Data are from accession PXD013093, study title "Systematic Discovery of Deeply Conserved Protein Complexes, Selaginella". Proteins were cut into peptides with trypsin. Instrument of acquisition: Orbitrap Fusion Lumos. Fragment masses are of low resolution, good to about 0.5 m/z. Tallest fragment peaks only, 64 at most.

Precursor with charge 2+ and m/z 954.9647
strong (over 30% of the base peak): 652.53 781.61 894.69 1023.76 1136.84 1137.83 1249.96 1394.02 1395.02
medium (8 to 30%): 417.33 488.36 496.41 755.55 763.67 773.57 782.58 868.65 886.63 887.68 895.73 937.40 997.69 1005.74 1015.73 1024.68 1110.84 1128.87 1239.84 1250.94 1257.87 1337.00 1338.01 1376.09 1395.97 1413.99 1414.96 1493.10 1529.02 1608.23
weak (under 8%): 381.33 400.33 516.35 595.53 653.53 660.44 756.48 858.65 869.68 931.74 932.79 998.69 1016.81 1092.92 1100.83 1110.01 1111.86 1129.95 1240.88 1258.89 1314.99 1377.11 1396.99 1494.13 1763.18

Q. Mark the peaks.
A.
- y3, 381.33
- b3-NH3, 400.33
- b3, 417.33
- y4, 496.41
- b4, 516.35
- y5, 595.53
- y6, 652.53
- y6 iso1, 653.53
- b6, 660.44
- b7-H2O, 755.55
- b7-H2O iso1, 756.48
- y7-H2O, 763.67
- b7, 773.57
- y7, 781.61
- y7 iso1, 782.58
- a8, 858.65
- b8-H2O, 868.65
- b8, 886.63
- b8 iso1, 887.68
- y8, 894.69
- y8 iso1, 895.73
- b9-H2O, 997.69
- b9-H2O iso1, 998.69
- y9-H2O, 1005.74
- b9, 1015.73
- b9 iso1, 1016.81
- y9, 1023.76
- y9 iso1, 1024.68
- a10, 1100.83
- b10-H2O, 1110.84
- b10-H2O iso1, 1111.86
- b10, 1128.87
- b10 iso1, 1129.95
- y10, 1136.84
- y10 iso1, 1137.83
- b11-H2O, 1239.84
- b11-H2O iso1, 1240.88
- y11, 1249.96
- y11 iso1, 1250.94
- b11, 1257.87
- b11 iso1, 1258.89
- b12, 1314.99
- y12, 1337.00
- y12 iso1, 1338.01
- y13, 1394.02
- y13 iso1, 1395.02
- b13, 1413.99
- b13 iso1, 1414.96
- y14, 1493.10
- y14 iso1, 1494.13
- b14, 1529.02
- y15, 1608.23
- b16, 1763.18

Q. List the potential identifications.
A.
- WDDVGSLLEIEGVDSFK [99%]